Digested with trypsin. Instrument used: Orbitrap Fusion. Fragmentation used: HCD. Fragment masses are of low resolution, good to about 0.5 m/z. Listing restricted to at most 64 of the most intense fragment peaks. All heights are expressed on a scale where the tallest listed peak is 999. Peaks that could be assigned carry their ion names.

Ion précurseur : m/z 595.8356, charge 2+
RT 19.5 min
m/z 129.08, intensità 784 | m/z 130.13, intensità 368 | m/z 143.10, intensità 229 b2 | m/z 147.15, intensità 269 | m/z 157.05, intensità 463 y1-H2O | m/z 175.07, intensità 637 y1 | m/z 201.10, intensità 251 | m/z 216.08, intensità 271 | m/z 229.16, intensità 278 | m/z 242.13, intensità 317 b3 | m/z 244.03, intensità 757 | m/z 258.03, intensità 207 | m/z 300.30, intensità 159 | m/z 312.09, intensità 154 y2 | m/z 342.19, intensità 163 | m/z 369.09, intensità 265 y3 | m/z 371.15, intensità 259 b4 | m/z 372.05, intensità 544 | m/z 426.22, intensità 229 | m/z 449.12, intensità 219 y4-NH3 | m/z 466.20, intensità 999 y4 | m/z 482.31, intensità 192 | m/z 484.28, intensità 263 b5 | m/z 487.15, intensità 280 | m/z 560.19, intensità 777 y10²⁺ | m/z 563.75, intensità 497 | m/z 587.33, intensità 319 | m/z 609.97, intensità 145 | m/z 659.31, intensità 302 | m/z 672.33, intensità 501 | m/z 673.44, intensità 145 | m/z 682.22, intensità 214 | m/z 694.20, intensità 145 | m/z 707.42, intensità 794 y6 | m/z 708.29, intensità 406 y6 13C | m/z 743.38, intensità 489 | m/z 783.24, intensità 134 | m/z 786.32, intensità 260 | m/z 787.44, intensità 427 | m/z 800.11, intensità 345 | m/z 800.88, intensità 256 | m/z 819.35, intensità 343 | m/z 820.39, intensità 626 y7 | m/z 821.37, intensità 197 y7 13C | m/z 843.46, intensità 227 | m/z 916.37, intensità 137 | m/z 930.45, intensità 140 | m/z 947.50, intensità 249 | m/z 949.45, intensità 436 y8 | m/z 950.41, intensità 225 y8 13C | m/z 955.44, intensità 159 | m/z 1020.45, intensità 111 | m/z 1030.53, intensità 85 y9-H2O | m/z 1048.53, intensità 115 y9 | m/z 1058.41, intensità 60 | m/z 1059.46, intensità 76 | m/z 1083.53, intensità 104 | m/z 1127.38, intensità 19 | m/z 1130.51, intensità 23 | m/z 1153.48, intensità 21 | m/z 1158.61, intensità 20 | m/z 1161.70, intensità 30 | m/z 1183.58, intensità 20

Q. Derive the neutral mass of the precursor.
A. 1189.657 Da, where the mass equals 2 times (m/z − 1.00728).

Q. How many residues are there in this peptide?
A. Number of residues: 11.

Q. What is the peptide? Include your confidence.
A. AAVELIQPGHR
Conf.: near certain, 99%
Runners-up: none

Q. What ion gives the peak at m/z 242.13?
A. The peak at m/z 242.13 is assigned to b3, which represents the first 3 residues (AAV), charge 1+.

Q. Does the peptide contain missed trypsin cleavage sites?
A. There are none.